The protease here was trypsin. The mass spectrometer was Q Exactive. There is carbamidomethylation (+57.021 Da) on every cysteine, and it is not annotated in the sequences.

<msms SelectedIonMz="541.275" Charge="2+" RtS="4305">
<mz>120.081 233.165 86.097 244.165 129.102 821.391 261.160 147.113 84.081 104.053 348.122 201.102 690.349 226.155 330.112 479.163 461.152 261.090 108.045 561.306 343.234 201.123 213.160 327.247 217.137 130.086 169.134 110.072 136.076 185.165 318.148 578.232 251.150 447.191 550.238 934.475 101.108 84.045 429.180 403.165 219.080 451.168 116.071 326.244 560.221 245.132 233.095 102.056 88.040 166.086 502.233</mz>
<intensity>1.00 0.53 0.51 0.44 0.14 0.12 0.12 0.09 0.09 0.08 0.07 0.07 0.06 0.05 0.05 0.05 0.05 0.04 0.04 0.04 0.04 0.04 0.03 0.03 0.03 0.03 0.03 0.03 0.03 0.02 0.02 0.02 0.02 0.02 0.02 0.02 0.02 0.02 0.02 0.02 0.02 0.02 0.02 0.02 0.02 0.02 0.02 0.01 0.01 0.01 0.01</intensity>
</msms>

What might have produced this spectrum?
FLMESMVPK
Confidence: 0.99

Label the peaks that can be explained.
y1 at 147.113 | y2 at 244.165 | y3 at 343.234 | y5 at 561.306 | y6 at 690.349 | y7 at 821.391 | y8 at 934.475 | b2 at 261.160 | y1-H2O at 129.102 | y1-NH3 at 130.086 | y2-H2O at 226.155 | a2 at 233.165 | LM-CO internal at 217.137 | SM internal at 219.080 | ME-CO internal at 233.095 | LM internal at 245.132 | ME internal at 261.090 | SMV internal at 318.148 | MES-H2O internal at 330.112 | MES internal at 348.122 | ESMV internal at 447.191 | MESM internal at 479.163 | Imm-E-H2O at 84.045 | Imm-K-NH3 at 84.081 | Imm-L/I at 86.097 | Imm-K at 101.108 | Imm-E at 102.056 | Imm-M at 104.053 | Imm-F at 120.081

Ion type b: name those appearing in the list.
b2.

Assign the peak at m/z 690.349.
mz=690.349; ion=y6; description=the last 6 residues (ESMVPK), charge 1+

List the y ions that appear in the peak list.
y1, y2, y3, y5, y6, y7 and y8.